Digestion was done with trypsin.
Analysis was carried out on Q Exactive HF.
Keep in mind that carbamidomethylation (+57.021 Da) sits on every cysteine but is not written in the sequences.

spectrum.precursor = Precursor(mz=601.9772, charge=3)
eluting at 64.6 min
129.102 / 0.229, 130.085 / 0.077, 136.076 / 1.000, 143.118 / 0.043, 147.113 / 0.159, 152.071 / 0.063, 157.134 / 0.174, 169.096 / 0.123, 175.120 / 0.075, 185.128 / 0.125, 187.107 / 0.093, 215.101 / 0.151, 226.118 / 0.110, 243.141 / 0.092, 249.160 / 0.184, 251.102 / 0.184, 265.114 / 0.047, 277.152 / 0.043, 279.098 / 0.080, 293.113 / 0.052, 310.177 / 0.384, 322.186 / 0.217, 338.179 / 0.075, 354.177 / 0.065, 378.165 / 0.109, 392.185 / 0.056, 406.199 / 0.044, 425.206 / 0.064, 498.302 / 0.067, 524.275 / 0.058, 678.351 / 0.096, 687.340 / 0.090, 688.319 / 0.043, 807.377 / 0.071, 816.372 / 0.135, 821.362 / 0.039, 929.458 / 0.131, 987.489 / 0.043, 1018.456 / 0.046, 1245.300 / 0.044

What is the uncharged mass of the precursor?
Taking the proton mass 1.00728 off the m/z and then multiplying by 3 gives 1802.910 Da.

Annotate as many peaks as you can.
129.102  y1-H2O
130.085  y1-NH3
136.076  Y immonium
147.113  y1
157.134  internal IA-CO
185.128  internal IA
187.107  a2
215.101  b2
249.160  internal YI-CO
251.102  internal DY-CO
277.152  internal YI
279.098  internal DY
293.113  internal EY
310.177  y2
378.165  b3
406.199  internal IEY
425.206  y3
524.275  y4
687.340  y5
816.372  y6
929.458  y7

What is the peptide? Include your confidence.
- VDYIAANKIEYVDYK, 99%

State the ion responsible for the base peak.
mz=136.076; ion=Y immonium; description=the immonium ion of tyrosine